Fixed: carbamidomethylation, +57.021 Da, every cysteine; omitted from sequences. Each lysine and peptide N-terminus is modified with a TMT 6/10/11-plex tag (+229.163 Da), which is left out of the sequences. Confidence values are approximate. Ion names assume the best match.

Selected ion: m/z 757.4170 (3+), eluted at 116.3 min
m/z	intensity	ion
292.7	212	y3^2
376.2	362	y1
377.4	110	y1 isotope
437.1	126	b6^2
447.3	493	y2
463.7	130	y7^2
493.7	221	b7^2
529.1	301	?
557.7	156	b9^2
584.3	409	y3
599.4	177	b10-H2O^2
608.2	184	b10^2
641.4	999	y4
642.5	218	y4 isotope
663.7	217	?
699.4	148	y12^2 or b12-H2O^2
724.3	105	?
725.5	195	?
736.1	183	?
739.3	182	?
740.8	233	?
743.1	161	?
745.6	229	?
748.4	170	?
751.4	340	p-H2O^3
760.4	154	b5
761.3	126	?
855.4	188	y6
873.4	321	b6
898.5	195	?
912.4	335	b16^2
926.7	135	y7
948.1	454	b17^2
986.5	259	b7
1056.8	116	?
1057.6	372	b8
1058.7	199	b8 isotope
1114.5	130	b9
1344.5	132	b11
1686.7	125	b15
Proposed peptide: DQASQ(deam)LLAGTEATLGHAK 0.45 / DQ(deam)ASQLLAGTEATLGHAK 0.45
The peaks do not settle the modification site.
Source protein: Laminin subunit alpha-5 (LAMA5, O15230)
Residues: 2259-2276

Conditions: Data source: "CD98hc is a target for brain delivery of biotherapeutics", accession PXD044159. organism=Homo sapiens. Peptides were produced with trypsin as the protease. Acquisition details: instrument Orbitrap Fusion, fragmentation CID. Fragment tolerance: 0.5 m/z.